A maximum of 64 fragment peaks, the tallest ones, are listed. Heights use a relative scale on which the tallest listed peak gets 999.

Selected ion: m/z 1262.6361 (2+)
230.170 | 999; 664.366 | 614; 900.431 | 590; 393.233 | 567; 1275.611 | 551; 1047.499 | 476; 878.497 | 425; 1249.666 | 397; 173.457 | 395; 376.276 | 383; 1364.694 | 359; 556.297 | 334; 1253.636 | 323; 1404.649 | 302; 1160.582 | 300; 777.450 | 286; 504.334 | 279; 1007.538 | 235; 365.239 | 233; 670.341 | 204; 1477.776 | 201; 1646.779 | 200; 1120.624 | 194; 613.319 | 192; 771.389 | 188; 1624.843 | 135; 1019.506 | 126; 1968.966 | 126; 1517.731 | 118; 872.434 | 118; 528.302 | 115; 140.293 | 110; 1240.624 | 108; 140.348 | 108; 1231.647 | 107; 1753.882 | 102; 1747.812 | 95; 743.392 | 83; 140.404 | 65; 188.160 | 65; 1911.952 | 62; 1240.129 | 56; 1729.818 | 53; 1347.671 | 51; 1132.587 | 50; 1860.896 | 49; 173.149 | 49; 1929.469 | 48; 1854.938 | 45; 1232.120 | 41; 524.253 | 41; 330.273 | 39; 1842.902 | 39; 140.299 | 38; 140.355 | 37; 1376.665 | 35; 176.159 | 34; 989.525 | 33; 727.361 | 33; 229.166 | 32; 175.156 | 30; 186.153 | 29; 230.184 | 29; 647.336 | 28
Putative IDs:
1) (+229.16)-YYGGTEFIDELETLC(+57.02)QK(+229.16) (prob. 99%)
Modifications: a TMT 6/10/11-plex tag on the N-terminus, carbamidomethylation on C15 and a TMT 6/10/11-plex tag on K17 | Formula: C108[13C]8H176N22[15N]2O36S | Monoisotopic mass: 2523.2609 Da | Species: Homo sapiens
Fragment matches: 230.17 = tag ion; 365.24 = a1; 376.28 = y1; 393.23 = b1; 504.33 = y2; 528.30 = a2; 556.30 = b2; 613.32 = b3; 647.34 = y3-NH3; 664.37 = y3; 670.34 = b4; 743.39 = a5; 771.39 = b5; 777.45 = y4; 872.43 = a6; 878.50 = y5; 900.43 = b6; 989.53 = y6-H2O; 1007.54 = y6; 1019.51 = a7; 1047.50 = b7; 1120.62 = y7; 1132.59 = a8; 1160.58 = b8; 1231.65 = y8-H2O; 1249.67 = y8; 1253.64 = p-H2O++; 1275.61 = b9; 1347.67 = y9-NH3; 1364.69 = y9; 1376.67 = a10; 1404.65 = b10; 1477.78 = y10; 1517.73 = b11; 1624.84 = y11; 1646.78 = b12; 1729.82 = b13-H2O; 1747.81 = b13; 1753.88 = y12; 1842.90 = b14-H2O; 1854.94 = y13; 1860.90 = b14; 1911.95 = y14; 1968.97 = y15

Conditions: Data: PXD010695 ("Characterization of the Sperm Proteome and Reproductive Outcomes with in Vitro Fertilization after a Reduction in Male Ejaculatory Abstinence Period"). Material from Homo sapiens was analysed. Sample details: material: sperm from semen; clinical group: normal. Proteins were proteolysed with trypsin. Which instrument and fragmentation? Orbitrap Fusion and HCD.